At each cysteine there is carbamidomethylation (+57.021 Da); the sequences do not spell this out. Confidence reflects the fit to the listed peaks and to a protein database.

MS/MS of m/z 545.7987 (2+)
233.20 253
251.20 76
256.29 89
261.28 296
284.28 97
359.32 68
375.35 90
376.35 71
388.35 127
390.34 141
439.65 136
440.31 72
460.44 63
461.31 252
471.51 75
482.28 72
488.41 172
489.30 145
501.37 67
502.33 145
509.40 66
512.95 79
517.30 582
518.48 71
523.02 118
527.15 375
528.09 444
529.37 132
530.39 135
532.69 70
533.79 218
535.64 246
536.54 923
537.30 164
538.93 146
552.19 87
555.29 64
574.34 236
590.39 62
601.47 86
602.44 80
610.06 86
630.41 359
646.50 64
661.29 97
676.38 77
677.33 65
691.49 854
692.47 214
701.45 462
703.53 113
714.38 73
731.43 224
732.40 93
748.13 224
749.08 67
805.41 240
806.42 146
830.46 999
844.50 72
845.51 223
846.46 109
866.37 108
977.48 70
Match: IFEAIENVR (very strong, 99%)
PTMs: none; Elemental formula: C49H79N13O15; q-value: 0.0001; Observed mass: 1089.583 Da; Order not shown by the fragments: N7-R9
Fragment ions:
233.20	a2
256.29	y2-H2O
261.28	b2
388.35	y3
390.34	b3
461.31	b4
517.30	y4
518.48	y4 M+1
536.54	precursor-H2O++
574.34	b5
630.41	y5
701.45	y6
703.53	b6
830.46	y7
977.48	y8

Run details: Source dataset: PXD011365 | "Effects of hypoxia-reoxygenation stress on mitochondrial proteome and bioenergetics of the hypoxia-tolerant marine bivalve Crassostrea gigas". The sample was obtained from Magallana gigas. The sample: material: gill mitochondria; extract: phosphoprotein-enriched mitochondrial proteins. Peptides were produced with trypsin as the protease. Fragments were measured at unit resolution, so match them within 0.5 m/z.